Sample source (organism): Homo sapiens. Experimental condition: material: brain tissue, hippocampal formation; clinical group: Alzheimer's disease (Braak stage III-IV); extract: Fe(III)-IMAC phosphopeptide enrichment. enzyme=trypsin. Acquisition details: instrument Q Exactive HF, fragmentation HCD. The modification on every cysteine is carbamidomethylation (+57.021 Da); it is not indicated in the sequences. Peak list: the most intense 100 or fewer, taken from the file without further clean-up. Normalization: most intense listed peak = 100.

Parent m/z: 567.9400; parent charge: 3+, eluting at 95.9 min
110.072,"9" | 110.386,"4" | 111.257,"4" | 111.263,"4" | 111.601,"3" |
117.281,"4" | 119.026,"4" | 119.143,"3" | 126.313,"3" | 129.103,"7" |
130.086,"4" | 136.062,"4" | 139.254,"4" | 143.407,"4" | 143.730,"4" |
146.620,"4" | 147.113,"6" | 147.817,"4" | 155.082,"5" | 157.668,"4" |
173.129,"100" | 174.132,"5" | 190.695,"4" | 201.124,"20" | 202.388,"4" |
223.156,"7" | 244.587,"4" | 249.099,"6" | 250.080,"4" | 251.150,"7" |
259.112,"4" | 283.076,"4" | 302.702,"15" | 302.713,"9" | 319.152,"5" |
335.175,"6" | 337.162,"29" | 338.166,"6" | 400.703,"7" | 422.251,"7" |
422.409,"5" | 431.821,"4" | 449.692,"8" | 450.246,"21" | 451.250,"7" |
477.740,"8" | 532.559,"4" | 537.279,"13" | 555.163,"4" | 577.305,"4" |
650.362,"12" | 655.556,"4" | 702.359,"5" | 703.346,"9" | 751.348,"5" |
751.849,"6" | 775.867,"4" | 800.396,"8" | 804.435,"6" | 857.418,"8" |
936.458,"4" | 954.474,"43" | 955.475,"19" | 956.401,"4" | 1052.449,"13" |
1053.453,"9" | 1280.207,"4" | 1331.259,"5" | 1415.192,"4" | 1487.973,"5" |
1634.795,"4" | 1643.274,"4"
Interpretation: SLAQHIPGPGS[Phospho]IEGMK
Confidence: 99%
Runners-up: nothing close
PTMs: phosphorylation on S11
Precursor error: +1.4 ppm
Taxon: Homo sapiens
Precursor neutral mass: 1700.798 Da
Residues the ladder does not order: S1-L2, A3-H5, P7-G8, P9-S11, I12-E13, G14-M15
Explained peaks: imm H at 110.072; y1-H2O at 129.103; y1-NH3 at 130.086; y1 at 147.113; internal PG at 155.082; a2 at 173.129; a2 M+1 at 174.132; b2 at 201.124; internal HI-CO at 223.156; internal HI at 251.150; y3 at 335.175; internal AQH at 337.162; internal AQH M+1 at 338.166; y8-H3PO4²⁺ at 400.703; y8²⁺ at 449.692; internal LAQH at 450.246; internal LAQH M+1 at 451.250; y10-H3PO4²⁺ at 477.740; b5 at 537.279; y5 at 577.305; b6 at 650.362; y14-H3PO4²⁺ at 702.359; y7-H3PO4 at 703.346; y14²⁺ at 751.348; y14²⁺ M+1 at 751.849; y8-H3PO4 at 800.396; b8 at 804.435; y9-H3PO4 at 857.418; y10-H3PO4 at 954.474; y10-H3PO4 M+1 at 955.475; y10 at 1052.449; y10 M+1 at 1053.453